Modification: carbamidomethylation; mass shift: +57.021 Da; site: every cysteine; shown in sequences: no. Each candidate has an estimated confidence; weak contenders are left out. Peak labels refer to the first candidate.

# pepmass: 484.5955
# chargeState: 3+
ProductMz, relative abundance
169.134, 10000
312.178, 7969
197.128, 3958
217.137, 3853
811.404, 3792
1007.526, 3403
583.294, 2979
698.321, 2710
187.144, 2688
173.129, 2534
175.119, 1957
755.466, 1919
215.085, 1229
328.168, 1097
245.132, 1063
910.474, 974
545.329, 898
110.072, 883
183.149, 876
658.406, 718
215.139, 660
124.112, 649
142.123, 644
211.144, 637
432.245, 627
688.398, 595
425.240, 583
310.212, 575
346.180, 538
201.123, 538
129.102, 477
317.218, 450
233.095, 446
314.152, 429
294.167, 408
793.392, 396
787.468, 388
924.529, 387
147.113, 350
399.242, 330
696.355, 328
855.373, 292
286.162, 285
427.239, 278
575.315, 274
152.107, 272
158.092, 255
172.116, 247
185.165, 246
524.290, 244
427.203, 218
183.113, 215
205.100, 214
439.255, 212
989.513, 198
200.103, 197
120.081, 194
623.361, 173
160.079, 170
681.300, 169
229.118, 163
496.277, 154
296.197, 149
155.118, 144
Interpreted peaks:
y1 +R 175.119
y2 +H 312.178
y3 +D 427.203
y5 +GV 583.294
y6 +D 698.321
y7 +I 811.404
y8 +V 910.474
y9 +P 1007.526
b2 +IM 245.132
b3 +T 346.180
y1-NH3 158.092
y2-H2O 294.167
y3-H2O 2+ 205.100
y6-NH3 681.300
y7-H2O 793.392
y9-H2O 989.513
b3-H2O 328.168
b4-H2O 427.239
b5-H2O 524.290
b6-H2O 623.361
a2 217.137
internal VP-CO 169.134
internal TV-CO 173.129
internal TV-H2O 183.113
internal VP 197.128
internal TV 201.123
internal MT-H2O 215.085
internal ID 229.118
internal MT 233.095
internal VPV 296.197
internal PVI 310.212
internal PVID 425.240
immonium H 110.072
Peptide: IMTVPVIDGVDHR, 99%
Modifications: none
Elemental formula: C63H106N18O19S
Monoisotopic mass: 1450.7602 Da
Mass error: +3.1 ppm
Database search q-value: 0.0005

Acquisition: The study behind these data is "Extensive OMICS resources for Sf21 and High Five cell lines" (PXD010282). The study covers Spodoptera frugiperda and Trichoplusia ni. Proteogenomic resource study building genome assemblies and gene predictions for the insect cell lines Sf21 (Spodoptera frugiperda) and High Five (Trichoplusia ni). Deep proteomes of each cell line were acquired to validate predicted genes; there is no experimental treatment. Experimental condition: strain: Sf21; material: cells; extract: tryptic peptides, high pH reversed-phase prefractionated; method: MaxQuant Andromeda peak list, HCD FTMS. Peptides were produced with trypsin as the protease. Note that fragments of known charge are reported as if singly charged.